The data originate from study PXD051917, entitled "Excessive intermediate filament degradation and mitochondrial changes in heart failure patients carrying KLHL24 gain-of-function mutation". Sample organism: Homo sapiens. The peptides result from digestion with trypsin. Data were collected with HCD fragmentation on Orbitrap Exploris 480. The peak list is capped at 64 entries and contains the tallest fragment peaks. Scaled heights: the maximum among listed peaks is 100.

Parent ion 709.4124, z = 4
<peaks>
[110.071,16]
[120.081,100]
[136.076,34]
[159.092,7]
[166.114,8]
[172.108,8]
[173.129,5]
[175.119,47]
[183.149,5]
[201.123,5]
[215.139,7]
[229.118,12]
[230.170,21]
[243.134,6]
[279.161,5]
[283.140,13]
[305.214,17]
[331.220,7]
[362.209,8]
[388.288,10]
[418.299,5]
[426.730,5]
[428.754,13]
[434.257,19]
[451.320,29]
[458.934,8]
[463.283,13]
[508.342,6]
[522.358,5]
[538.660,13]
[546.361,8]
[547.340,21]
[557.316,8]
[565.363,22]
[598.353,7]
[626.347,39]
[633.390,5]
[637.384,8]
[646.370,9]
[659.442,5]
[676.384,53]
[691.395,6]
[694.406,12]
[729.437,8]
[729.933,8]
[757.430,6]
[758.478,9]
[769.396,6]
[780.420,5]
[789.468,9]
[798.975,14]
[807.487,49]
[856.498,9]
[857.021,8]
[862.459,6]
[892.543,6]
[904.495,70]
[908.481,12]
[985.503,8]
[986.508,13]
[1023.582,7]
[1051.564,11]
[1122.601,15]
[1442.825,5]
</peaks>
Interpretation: (+304.21)-EIELDFAVPLK(+304.21)DVTVPERR
Reliability: 0.99
Alternatives: nothing close
Molecular formula: C116[13C]14H214N28[15N]4O37
Precursor error: +0.2 ppm
Explained intensity: 59%
Bond coverage: 13 of 18
Order taken from the database: P9-D12, T14-V15, P16-E17
Peak assignments:
<peaks>
[110.071,16] [?]
[120.081,100] [immonium F]
[136.076,34] [?]
[159.092,7] [?]
[166.114,8] [y2(2+)]
[172.108,8] [?]
[173.129,5] [int(VT-CO)]
[175.119,47] [y1]
[183.149,5] [?]
[201.123,5] [int(VT)]
[215.139,7] [int(IE-CO)]
[229.118,12] [int(LD)]
[230.170,21] [?]
[243.134,6] [int(IE)]
[279.161,5] [y4(2+)]
[283.140,13] [?]
[305.214,17] [whole tag]
[331.220,7] [y2]
[362.209,8] [?]
[388.288,10] [?]
[418.299,5] [?]
[426.730,5] [?]
[428.754,13] [y7(2+)]
[434.257,19] [b1]
[451.320,29] [?]
[458.934,8] [?]
[463.283,13] [?]
[508.342,6] [?]
[522.358,5] [?]
[538.660,13] [y11(3+)]
[546.361,8] [?]
[547.340,21] [b2]
[557.316,8] [y4]
[565.363,22] [?]
[598.353,7] [?]
[626.347,39] [?]
[633.390,5] [?]
[637.384,8] [?]
[646.370,9] [?]
[659.442,5] [?]
[676.384,53] [b3]
[691.395,6] [?]
[694.406,12] [?]
[729.437,8] [?]
[729.933,8] [?]
[757.430,6] [y6]
[758.478,9] [int(PLK(+304.21)D)]
[769.396,6] [?]
[780.420,5] [?]
[789.468,9] [b4]
[798.975,14] [y11-NH3(2+)]
[807.487,49] [y11(2+)]
[856.498,9] [y7]
[857.021,8] [y12(2+)]
[862.459,6] [?]
[892.543,6] [y13(2+)]
[904.495,70] [b5]
[908.481,12] [?]
[985.503,8] [?]
[986.508,13] [?]
[1023.582,7] [y15(2+)]
[1051.564,11] [b6]
[1122.601,15] [b7]
[1442.825,5] [?]
</peaks>